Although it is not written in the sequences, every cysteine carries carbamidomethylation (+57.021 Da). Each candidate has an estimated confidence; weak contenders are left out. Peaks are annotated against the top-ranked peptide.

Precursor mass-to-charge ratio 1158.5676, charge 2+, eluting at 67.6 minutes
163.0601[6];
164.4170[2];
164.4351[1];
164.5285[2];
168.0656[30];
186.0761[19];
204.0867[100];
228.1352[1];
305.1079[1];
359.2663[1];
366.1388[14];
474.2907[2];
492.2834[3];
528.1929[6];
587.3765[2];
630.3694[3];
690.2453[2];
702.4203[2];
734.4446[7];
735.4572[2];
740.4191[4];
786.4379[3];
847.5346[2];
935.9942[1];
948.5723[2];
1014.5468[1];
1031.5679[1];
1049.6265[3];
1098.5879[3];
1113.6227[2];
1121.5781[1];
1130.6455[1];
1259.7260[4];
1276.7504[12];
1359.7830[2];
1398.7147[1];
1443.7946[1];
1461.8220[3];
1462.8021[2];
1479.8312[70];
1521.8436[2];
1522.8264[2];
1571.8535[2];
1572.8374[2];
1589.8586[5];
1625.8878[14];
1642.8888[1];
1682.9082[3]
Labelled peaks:
  359.27 y3
  474.29 y4
  587.38 y5
  734.44 y6
  847.53 y7
  948.57 y8
  1049.63 y9
  228.14 b2
  1031.57 b9
  1130.65 b10
  786.44 b7-NH3
  1014.55 b9-NH3
  1113.62 b10-NH3
  168.07 oxonium HexNAc-2H2O
  186.08 oxonium HexNAc-H2O
  204.09 oxonium HexNAc
  366.14 oxonium HexHexNAc
  528.19 oxonium Hex2HexNAc
  740.42 Y1^2
  1276.75 Y0
  1479.83 Y1
  1625.89 Y1+Fuc
  1682.91 Y2
Likeliest peptide: LN(+1038.38)TTIFLDLVK at M+1
Reliability: 90%
Calculated mass: 2314.1190 Da
Bonds covered: 9 of 10
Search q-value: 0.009
Taxon: Psylliodes chrysocephalus

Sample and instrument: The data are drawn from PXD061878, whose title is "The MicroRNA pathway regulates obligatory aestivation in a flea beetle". The sample analysed here came from Psylliodes chrysocephalus. The sample: material: whole body, adult females (pool of 4). The digest was prepared with trypsin. The mass spectrometer used was Q Exactive, with HCD as the fragmentation method.